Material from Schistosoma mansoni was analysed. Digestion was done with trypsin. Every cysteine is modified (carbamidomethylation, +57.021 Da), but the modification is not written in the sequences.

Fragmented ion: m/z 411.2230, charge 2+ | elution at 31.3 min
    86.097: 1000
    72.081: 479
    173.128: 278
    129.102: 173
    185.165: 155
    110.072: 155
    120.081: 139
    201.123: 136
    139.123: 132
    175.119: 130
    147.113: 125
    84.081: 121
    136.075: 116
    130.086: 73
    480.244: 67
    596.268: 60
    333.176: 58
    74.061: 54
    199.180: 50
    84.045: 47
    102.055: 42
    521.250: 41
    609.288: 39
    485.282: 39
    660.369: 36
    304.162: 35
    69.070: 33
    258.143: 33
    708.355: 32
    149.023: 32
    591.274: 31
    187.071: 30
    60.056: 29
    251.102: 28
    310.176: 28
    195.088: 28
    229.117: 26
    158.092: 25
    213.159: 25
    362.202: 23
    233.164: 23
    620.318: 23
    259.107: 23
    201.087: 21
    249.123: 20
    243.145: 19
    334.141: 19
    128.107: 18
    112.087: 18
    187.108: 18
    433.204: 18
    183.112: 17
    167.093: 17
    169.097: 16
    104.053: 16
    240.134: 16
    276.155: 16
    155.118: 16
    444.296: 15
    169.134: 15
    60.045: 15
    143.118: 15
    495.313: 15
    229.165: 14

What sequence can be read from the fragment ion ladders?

The uncharged mass of the precursor at m/z 411.2230 (2+) is 820.431 Da.

Reading from the C-terminal end, the y series starts at water plus a proton (19.018):
y1 147.113: +128.095 = K
y2 276.155: +129.042 = E
y3 333.176: +57.021 = G
y4 480.244: +147.068 = F
y5 609.288: +129.044 = E
y6 708.355: +99.067 = V
Between the last y ion and the whole peptide (MH+): 113.08 = L/I

The assignment is IVEFGEK, and calculation gives its mass as 820.433 Da. The masses do not tell L from I, so that choice is not read from the ladders.

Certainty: secure, 99%
Explained peaks:
- 72.081: immonium V
- 84.045: immonium E-H2O
- 84.081: immonium K-NH3
- 86.097: immonium L/I
- 102.055: immonium E
- 120.081: immonium F
- 129.102: y1-H2O
- 130.086: y1-NH3
- 147.113: y1
- 185.165: a2
- 187.071: int GE
- 201.123: int VE-CO
- 213.159: b2
- 229.117: int VE
- 258.143: y2-H2O
- 276.155: y2
- 333.176: y3
- 334.141: int EFG
- 433.204: int VEFG
- 480.244: y4
- 591.274: y5-H2O
- 609.288: y5
- 708.355: y6